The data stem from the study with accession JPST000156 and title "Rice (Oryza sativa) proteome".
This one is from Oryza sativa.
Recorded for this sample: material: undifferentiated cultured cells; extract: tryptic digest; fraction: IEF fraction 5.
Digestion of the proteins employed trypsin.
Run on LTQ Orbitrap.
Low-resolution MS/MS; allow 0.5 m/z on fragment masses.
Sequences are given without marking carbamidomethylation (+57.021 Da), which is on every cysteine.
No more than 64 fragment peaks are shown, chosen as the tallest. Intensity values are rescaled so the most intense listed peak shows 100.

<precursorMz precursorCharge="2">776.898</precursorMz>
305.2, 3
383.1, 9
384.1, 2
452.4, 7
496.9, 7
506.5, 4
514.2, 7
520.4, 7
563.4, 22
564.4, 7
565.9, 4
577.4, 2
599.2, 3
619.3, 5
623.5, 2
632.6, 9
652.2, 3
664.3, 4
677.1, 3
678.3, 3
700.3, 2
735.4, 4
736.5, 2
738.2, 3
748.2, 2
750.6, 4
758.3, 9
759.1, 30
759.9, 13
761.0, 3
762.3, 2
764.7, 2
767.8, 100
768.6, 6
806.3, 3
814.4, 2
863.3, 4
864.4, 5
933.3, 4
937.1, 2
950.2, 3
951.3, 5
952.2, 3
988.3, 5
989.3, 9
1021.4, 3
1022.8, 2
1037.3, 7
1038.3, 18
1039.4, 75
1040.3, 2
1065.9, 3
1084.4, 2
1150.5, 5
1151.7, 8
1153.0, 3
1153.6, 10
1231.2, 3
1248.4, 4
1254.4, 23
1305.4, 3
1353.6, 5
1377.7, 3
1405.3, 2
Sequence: QAVTNPQNTFFGTK
Certainty: 0.99
Also possible: none close
Mods: none; Calculated monoisotopic mass: 1551.7682 Da; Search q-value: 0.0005; Measured neutral mass: 1551.781 Da
Peak labels: 305.2 y3+; 599.2 y5+; 700.3 y6+; 814.4 y7+; 1039.4 y9+; 520.4 y9++; 1153.6 y10+; 1254.4 y11+; 1353.6 y12+; 514.2 b5+; 1248.4 b11+; 1021.4 y9-H2O+; 383.1 b4-NH3+; 1084.4 b10-NH3+; 767.8 precursor-H2O++; 384.1 b4-NH3+ M+1; 1040.3 y9+ M+1